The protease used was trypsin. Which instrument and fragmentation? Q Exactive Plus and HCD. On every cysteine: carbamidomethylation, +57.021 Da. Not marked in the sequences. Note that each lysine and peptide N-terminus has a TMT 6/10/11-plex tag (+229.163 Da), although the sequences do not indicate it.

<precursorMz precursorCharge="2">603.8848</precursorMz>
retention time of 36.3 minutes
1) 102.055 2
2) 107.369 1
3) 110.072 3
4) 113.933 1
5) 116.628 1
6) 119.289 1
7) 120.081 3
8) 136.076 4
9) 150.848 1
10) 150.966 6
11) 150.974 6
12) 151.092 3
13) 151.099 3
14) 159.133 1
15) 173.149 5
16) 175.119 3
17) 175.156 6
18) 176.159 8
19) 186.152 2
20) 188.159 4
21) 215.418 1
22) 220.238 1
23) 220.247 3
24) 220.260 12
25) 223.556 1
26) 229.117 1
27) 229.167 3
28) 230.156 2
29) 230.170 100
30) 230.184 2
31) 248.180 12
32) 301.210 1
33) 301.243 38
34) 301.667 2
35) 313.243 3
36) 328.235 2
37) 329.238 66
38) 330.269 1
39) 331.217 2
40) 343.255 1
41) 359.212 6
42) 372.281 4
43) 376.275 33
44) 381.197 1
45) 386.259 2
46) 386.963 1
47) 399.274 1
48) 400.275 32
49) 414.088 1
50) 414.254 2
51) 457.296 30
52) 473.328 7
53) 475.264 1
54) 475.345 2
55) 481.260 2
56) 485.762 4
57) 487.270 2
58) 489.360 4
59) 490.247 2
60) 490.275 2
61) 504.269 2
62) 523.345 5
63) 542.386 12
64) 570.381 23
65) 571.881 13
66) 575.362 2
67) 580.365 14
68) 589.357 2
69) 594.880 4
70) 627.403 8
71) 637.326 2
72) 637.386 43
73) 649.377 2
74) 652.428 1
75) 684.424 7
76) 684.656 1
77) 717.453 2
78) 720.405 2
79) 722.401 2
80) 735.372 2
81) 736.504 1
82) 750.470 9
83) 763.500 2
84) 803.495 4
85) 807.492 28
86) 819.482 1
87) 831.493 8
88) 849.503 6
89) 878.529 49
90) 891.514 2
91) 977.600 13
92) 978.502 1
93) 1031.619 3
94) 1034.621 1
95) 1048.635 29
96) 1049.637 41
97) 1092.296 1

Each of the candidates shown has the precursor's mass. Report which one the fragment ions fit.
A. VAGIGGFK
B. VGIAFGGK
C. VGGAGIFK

Choose A, VAGIGGFK.

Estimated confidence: 0.99
Labelled peaks: 376.275 = y1, 523.345 = y2, 580.365 = y3, 637.386 = y4, 750.470 = y5, 807.492 = y6, 878.529 = y7, 329.238 = b1, 400.275 = b2, 457.296 = b3, 570.381 = b4, 627.403 = b5, 684.424 = b6, 831.493 = b7, 301.243 = a1, 372.281 = a2, 542.386 = a4, 803.495 = a7, 594.880 = p-H2O^2, 120.081 = imm F, 230.170 = tag ion